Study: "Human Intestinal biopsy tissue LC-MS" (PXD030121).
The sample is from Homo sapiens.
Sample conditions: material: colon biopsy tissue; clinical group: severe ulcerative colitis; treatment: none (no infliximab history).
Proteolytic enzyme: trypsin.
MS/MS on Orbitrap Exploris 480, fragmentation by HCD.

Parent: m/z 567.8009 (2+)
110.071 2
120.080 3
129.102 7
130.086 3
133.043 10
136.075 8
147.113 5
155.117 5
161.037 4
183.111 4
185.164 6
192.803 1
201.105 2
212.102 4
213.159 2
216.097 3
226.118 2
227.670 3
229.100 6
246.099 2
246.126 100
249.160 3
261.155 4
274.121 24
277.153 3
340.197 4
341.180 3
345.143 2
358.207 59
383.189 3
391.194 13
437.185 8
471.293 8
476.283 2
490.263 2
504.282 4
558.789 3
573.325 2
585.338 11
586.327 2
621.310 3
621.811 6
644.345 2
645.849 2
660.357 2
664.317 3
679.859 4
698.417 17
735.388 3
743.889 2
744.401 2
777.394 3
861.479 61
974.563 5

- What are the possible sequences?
  C[Carbamidomethyl]IYLNIPNK [secure]

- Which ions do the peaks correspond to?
  y_1-H2O (129.102); y_1-NH3 (130.086); a_1 (133.043); imm. Y (136.075); y_1 (147.113); PN internal (212.102); a_2 (246.126); IY-CO internal (249.160); y_2 (261.155); b_2 (274.121); IY internal (277.153); y_3-H2O (340.197); y_3-NH3 (341.180); y_3 (358.207); YLN internal (391.194); b_3 (437.185); y_4 (471.293); IYLN internal (504.282); y_5 (585.338); b_5 (664.317); y_6 (698.417); b_6 (777.394); y_7 (861.479); y_8 (974.563)

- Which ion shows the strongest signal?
  The ion at m/z 246.126 is a_2, corresponding to the first 2 residues (CI), charge 1+, minus CO.

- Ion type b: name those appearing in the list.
  b2, b3, b5 and b6.

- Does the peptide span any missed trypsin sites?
  No.

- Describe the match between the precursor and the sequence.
  The m/z calculates to 567.8024, so the error is -2.7 ppm.